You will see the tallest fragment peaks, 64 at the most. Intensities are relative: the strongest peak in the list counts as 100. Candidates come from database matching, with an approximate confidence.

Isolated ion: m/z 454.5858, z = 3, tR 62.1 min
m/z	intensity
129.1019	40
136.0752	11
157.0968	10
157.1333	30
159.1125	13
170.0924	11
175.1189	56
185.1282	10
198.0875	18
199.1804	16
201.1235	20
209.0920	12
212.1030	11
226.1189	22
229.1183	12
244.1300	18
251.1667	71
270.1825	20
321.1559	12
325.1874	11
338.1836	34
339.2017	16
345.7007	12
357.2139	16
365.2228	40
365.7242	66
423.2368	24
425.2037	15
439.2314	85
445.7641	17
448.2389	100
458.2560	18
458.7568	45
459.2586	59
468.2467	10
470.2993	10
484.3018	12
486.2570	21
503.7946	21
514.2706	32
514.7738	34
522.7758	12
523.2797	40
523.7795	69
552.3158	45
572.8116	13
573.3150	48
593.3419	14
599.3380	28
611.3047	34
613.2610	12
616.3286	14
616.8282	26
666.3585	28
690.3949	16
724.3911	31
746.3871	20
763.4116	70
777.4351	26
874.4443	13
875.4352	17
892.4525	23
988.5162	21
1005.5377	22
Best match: IDKLEPNLTYR [very high]
PTMs: none
Formula: C61H100N16O19
Precursor mass error: +0.4 ppm
Share of listed intensity explained: 34%
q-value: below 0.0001
Precursor neutral mass: 1360.736 Da
Peak identities: 175.1189 y1, 338.1836 y2, 439.2314 y3, 552.3158 y4, 666.3585 y5, 763.4116 y6, 892.4525 y7, 1005.5377 y8, 229.1183 b2, 357.2139 b3, 470.2993 b4, 599.3380 b5, 321.1559 y2-17, 746.3871 y6-17, 874.4443 y7-18, 875.4352 y7-17, 988.5162 y8-17, 339.2017 b3-18, 201.1235 a2, 325.1874 int(PNL), 486.2570 int(DKLE), 136.0752 immonium Y

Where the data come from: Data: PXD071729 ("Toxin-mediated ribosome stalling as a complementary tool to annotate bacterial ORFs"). The sample under study is from Mycobacterium tuberculosis H37Rv. The digestion used trypsin. Instrument | Orbitrap Eclipse.